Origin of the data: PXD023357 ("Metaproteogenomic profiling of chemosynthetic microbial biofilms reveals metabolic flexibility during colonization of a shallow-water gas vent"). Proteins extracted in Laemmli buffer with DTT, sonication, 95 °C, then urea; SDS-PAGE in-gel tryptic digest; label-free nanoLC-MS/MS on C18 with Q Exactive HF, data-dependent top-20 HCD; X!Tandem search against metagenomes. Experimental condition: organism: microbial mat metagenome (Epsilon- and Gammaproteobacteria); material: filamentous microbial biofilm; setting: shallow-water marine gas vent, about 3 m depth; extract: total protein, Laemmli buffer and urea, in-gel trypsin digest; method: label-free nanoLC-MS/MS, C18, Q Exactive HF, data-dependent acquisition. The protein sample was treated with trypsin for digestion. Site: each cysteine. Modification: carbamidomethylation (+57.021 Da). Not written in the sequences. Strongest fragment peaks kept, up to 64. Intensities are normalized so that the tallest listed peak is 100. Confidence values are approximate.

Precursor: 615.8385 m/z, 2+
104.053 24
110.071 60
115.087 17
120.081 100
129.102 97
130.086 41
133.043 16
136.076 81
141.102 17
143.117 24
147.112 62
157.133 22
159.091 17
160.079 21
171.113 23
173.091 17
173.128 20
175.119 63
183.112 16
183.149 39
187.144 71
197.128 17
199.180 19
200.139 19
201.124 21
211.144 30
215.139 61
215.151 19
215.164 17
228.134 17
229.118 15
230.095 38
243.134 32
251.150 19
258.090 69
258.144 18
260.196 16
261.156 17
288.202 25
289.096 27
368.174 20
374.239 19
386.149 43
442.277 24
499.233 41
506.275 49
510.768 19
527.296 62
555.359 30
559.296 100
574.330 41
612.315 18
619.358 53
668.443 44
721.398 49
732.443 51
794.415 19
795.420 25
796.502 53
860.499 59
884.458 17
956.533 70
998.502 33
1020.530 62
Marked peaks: 175.119 is y(1) +R; 506.275 is y(4) +LM(ox)A; 619.358 is y(5) +I; 732.443 is y(6) +L; 860.499 is y(7) +Q; 1020.530 is y(8) +C; 510.768 is y(8)++; 559.296 is y(9)++ +P; 211.144 is b(2) +IP; 499.233 is b(4) +CQ; 612.315 is b(5) +L; 442.277 is y(4)-CH4SO; 555.359 is y(5)-CH4SO; 668.443 is y(6)-CH4SO; 796.502 is y(7)-CH4SO; 956.533 is y(8)-CH4SO; 527.296 is y(9)-CH4SO++; 183.149 is a(2); 386.149 is internal PCQ; 104.053 is imm. M; 133.043 is imm. C(cam)
Peptide call: IPCQLILM(ox)AR (99%)
Elemental formula: C53H95N15O14S2
Monoisotopic mass: 1229.6624 Da
Bonds covered: 7 of 9
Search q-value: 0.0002